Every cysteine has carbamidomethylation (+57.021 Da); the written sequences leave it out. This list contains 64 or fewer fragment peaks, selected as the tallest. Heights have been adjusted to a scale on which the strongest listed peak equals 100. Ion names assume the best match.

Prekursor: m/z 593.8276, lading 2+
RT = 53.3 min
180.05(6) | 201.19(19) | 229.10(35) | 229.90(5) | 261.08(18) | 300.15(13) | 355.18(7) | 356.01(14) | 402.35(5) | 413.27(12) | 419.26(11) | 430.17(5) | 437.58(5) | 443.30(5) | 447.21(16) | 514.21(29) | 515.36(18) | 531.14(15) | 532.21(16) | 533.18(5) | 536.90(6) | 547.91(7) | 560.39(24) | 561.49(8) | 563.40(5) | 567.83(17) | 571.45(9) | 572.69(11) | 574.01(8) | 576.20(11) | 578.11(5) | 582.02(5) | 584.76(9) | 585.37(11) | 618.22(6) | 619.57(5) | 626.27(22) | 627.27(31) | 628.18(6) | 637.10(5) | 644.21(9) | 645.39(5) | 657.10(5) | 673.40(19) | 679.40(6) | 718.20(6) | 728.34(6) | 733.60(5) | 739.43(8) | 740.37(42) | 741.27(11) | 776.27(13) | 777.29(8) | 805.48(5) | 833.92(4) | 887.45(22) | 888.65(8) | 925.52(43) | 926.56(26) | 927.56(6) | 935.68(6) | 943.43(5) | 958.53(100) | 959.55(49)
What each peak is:
| m/z | ion |
|---|---|
| 413.27 | y3 |
| 514.21 | y4 |
| 627.27 | y5 |
| 740.37 | y6 |
| 887.45 | y7 |
| 958.53 | y8 |
| 229.10 | b2 |
| 300.15 | b3 |
| 447.21 | b4 |
| 560.39 | b5 |
| 673.40 | b6 |
| 201.19 | a2 |
| 419.26 | a4 |
| 584.76 | prec-H2O²⁺ |
| 561.49 | b5 M+1 |
| 628.18 | y5 M+1 |
| 741.27 | y6 M+1 |
| 888.65 | y7 M+1 |
| 959.55 | y8 M+1 |
Sequence: VEAFLITMEK[Label:13C(6)] (almost certain, 99%)
Mods: a heavy SILAC label on K10; Molecular formula: C48[13C]6H89N11O16S; Theoretical neutral mass: 1185.6411 Da; Mass error: -0.4 ppm; Share of listed intensity explained: 53%; Source protein: Insulin-degrading enzyme (Ide, Q9JHR7); Position in protein: 863-872; Organism: Mus musculus

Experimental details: Sample source (organism): Mus musculus. Experimental condition: treatment: pulsed SILAC heavy lysine diet. Enzymatic digestion was performed using trypsin. For these spectra the fragmentation method was CID. The fragment scans are low resolution (about ±0.5 m/z).